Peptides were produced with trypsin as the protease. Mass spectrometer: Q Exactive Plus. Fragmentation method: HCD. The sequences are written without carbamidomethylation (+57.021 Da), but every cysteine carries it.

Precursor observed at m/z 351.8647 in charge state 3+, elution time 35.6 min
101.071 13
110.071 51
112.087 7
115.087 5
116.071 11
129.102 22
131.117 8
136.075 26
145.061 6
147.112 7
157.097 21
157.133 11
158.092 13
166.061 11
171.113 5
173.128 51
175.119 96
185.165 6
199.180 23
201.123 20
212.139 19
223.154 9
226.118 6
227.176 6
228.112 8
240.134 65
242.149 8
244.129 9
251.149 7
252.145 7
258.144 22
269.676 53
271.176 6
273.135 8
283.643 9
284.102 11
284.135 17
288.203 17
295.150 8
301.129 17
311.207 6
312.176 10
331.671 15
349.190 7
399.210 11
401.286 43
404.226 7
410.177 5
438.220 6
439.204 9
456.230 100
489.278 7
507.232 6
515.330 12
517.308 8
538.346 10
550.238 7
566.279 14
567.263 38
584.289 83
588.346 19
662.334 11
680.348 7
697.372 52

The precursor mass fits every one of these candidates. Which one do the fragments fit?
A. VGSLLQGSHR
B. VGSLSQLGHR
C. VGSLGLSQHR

VGSLLQGSHR, listed as A.

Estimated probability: 99%
Ions assigned: 101.07 -> immonium Q | 110.07 -> immonium H | 112.09 -> immonium R-NH3 | 129.10 -> a2 | 145.06 -> int. GS | 157.10 -> b2 | 158.09 -> y1-NH3 | 173.13 -> int. SL-CO | 175.12 -> y1 | 199.18 -> int. LL-CO | 201.12 -> int. SL | 226.12 -> b3-H2O | 227.18 -> int. LL | 240.13 -> int. GSL-H2O | 242.15 -> int. LQ | 244.13 -> b3 | 258.14 -> int. GSL | 283.64 -> y5-H2O++ | 284.14 -> y5-NH3++ | 295.15 -> y2-NH3 | 312.18 -> y2 | 349.19 -> y6++ | 399.21 -> y3 | 410.18 -> int. QGSH | 438.22 -> y4-H2O | 439.20 -> y4-NH3 | 456.23 -> y4 | 566.28 -> y5-H2O | 567.26 -> y5-NH3 | 584.29 -> y5 | 680.35 -> y6-NH3 | 697.37 -> y6